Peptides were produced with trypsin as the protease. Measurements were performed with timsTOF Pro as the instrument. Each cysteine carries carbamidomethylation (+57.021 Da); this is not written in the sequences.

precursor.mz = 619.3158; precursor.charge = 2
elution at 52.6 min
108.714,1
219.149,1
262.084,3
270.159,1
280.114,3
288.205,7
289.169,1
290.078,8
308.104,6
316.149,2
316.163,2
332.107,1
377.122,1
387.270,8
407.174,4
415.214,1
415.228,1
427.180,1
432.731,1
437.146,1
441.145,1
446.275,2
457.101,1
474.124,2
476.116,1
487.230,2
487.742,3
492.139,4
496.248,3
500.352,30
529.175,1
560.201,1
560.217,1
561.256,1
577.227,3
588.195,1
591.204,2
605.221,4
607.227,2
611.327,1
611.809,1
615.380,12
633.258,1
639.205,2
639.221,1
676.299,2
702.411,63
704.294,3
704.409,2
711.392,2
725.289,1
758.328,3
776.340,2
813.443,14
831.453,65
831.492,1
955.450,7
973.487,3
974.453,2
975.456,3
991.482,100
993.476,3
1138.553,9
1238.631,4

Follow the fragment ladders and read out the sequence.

Precursor (2+) at m/z 619.3158: neutral mass 1236.617 Da.

From a start of water plus a proton (19.018), the y ions read from the C-terminal end:
y2 288.205: +269.187 = a gap that may be L/I + R (this step gives no order)
y3 387.270: +99.065 = V
y4 500.352: +113.082 = L/I
y5 615.380: +115.028 = D
y6 702.411: +87.031 = S
y7 831.453: +129.042 = E
y8 991.482: +160.029 = C(+57.02)
y9 1138.553: +147.071 = F
Whole peptide (MH+) minus the last y ion: 99.07 = V

The steps fix VFCESDLV[269.187 Da], where a mass stands for residues that they leave open. Any L could be I.

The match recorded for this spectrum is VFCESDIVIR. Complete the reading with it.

IR weighs 269.185, for the gap of 269.187.
The whole peptide comes to 1236.617 Da, against 1236.617 measured.

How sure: high, 99%
Peaks accounted for:
991.482: y8
831.453: y7
702.411: y6
500.352: y4
813.443: y7-H2O
615.380: y5
1138.553: y9
290.078: int(CE)
387.270: y3
288.205: y2
308.104: int(FC)
492.139: int(CESD)
407.174: b3
262.084: int(CE-CO)
975.456: y8-NH3 isotope
496.248: y8(2+)
974.453: y8-NH3
316.149: int(SDI)
415.214: int(SDIV)
332.107: int(ESD)
219.149: a2
437.146: int(FCE)